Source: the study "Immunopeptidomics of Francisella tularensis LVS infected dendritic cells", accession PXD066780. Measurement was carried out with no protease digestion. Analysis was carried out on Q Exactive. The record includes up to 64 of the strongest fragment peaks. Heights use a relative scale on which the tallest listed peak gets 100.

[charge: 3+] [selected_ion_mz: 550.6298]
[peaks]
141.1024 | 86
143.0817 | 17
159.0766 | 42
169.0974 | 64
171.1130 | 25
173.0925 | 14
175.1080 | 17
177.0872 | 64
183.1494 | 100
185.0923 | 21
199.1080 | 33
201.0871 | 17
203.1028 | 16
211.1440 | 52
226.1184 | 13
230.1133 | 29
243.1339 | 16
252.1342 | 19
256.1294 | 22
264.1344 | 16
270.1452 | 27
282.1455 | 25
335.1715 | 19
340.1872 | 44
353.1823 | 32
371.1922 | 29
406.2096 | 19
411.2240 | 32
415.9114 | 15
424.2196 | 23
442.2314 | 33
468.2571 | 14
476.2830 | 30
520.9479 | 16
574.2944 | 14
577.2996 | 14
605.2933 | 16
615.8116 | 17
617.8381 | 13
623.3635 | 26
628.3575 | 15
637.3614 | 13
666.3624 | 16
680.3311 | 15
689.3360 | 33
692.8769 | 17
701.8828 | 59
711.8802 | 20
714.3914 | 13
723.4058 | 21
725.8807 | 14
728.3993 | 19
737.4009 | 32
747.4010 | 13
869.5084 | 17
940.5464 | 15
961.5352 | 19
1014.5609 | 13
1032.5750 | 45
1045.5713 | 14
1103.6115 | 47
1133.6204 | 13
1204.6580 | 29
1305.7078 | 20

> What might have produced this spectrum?
APTTAYKKTTPIEAAS
Assignment confidence: 99%

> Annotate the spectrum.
{"177.0872": "y(2)", "169.0974": "b(2)", "270.1452": "b(3)", "371.1922": "b(4)", "442.2314": "b(5)", "605.2933": "b(6)", "637.3614": "b(12)(2+)", "701.8828": "b(13)(2+)", "737.4009": "b(14)(2+)", "159.0766": "y(2)-H2O", "230.1133": "y(3)-H2O", "252.1342": "b(3)-H2O", "353.1823": "b(4)-H2O", "424.2196": "b(5)-H2O", "628.3575": "b(12)-H2O(2+)", "692.8769": "b(13)-H2O(2+)", "728.3993": "b(14)-H2O(2+)", "141.1024": "a(2)", "577.2996": "a(6)", "340.1872": "PIE internal", "411.2240": "PIEA internal"}

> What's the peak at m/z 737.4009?
That peak, m/z 737.4009, is b(14)(2+): the first 14 residues (APTTAYKKTTPIEA), charge 2+.

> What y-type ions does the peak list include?
y2.

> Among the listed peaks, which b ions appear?
b2, b3, b4, b5, b6, b12, b13 and b14.

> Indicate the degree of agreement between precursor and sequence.
theoretical_mz=550.6297; error=+0.2 ppm.